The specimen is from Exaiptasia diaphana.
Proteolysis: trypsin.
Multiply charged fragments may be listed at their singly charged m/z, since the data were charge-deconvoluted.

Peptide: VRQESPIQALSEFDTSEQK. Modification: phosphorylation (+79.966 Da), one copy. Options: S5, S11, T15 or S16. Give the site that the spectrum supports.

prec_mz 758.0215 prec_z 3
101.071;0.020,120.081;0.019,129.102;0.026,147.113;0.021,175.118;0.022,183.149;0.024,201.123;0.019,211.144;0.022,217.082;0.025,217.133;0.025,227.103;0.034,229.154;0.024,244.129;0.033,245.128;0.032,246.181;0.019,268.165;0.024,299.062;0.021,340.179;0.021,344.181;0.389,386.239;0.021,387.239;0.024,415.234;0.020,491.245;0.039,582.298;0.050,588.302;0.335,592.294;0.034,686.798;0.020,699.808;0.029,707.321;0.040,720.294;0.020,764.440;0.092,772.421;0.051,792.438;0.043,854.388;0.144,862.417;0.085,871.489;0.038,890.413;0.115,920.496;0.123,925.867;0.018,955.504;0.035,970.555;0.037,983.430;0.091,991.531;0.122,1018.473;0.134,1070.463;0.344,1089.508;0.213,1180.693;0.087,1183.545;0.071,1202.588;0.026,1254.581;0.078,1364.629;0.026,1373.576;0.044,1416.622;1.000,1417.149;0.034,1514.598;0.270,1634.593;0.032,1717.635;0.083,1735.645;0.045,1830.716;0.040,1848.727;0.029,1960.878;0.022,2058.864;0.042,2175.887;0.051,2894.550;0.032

The answer is S5, corresponding to VRQES[Phospho]PIQALSEFDTSEQK. The site that agrees with b8+ at 1018.473, y9+ at 1070.463 and b9+ at 1089.508 is S5 and not S11. A modification at S5 accounts for y7+ at 854.388, y9+ at 1070.463 and b9+ at 1089.508, whereas one at T15 does not. Supporting ion data: y7+ at 854.388, y9+ at 1070.463 and b9+ at 1089.508. Fit: S5, not S16.

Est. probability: 0.99
Peaks accounted for: 1070.46 y9+; 1089.51 b9+; 854.39 y7+; 1018.47 b8+; 920.50 b8-H3PO4+; 991.53 b9-H3PO4+; 890.41 b7+; 983.43 y8+; 862.42 a7+; 1254.58 y11+; 1183.55 y10+; 582.30 b5-H3PO4+; 792.44 b7-H3PO4+; 707.32 y6+; 491.25 y4+; 592.29 y5+; 1202.59 b10+; 1364.63 y12-H2O+; 129.10 y1-H2O+; 147.11 y1+; 340.18 b6-H3PO4++; 101.07 Q immonium; 120.08 b2-NH3++